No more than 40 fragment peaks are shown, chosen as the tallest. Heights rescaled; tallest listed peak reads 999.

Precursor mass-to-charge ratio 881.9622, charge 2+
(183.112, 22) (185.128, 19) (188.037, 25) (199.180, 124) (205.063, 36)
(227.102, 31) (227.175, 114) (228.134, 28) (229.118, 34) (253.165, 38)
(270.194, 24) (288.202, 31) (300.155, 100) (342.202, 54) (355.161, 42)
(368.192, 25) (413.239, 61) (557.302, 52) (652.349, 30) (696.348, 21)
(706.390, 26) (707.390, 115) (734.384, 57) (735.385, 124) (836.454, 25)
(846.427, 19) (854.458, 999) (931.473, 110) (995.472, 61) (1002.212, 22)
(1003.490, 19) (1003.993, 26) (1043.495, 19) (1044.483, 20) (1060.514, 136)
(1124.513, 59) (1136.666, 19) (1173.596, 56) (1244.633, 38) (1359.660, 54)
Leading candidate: LLLDAIEGNQM[+15.9949]NFIR [highly likely]
Mods: oxidation on M11 | Molecular formula: C77H127N21O24S | Precursor mass error: +0.8 ppm | Bonds covered: 5 of 14 | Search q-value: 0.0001 | Protein: Glucose-6-phosphate 1-dehydrogenase (zwf, Q8KBB6) | Taxon: Chlorobaculum tepidum | Precursor neutral mass: 1761.910 Da | Order not fixed by the main ion series: L3-I6, G8-Q10, M11-F13, I14-R15
Fragment assignments:
199.180 a2
227.175 b2
270.194 y2-H2O
288.202 y2
696.348 y5
931.473 y8-CH4SO
995.472 y8
1060.514 y9-CH4SO
1124.513 y9
1173.596 y10-CH4SO
1244.633 y11-CH4SO
1359.660 y12-CH4SO

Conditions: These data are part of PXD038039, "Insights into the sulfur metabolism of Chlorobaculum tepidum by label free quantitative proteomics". This sample is of Chlorobaculum tepidum TLS origin. Digestion: trypsin. Frag. method: HCD.